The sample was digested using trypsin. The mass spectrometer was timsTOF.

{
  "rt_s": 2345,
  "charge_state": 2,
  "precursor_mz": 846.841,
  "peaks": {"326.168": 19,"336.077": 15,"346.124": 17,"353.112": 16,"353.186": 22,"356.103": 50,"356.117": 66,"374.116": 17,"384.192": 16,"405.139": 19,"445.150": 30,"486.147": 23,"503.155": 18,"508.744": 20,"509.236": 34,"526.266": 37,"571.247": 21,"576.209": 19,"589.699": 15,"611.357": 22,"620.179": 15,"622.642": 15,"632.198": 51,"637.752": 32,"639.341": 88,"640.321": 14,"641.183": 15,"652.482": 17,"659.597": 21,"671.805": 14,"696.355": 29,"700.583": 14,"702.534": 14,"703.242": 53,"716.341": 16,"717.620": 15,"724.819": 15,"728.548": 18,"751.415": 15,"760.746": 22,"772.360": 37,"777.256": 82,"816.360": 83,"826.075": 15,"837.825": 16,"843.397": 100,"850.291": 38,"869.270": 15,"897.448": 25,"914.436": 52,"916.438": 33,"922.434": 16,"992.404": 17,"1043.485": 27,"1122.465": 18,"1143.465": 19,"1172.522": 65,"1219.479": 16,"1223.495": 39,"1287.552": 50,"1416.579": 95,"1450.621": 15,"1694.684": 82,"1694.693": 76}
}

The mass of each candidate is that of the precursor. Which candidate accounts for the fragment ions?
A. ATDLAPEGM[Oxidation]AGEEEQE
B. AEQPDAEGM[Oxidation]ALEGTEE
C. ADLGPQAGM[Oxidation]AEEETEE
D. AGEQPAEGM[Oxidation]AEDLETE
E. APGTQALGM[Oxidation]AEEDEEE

Answer E: APGTQALGM[Oxidation]AEEDEEE. Tally of matched b and y ions: 0 for A, 1 for B, 1 for C, 0 for D and 10 for E.

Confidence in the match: firm, 99%
Labelled peaks: 850.291 -> y7, 526.266 -> b6, 639.341 -> b7, 696.355 -> b8, 843.397 -> b9, 914.436 -> b10, 1043.485 -> b11, 1172.522 -> b12, 1287.552 -> b13, 1416.579 -> b14, 503.155 -> y4-18, 632.198 -> y5-18, 509.236 -> b6-17, 374.116 -> EED internal, 405.139 -> GM[Oxidation]AE internal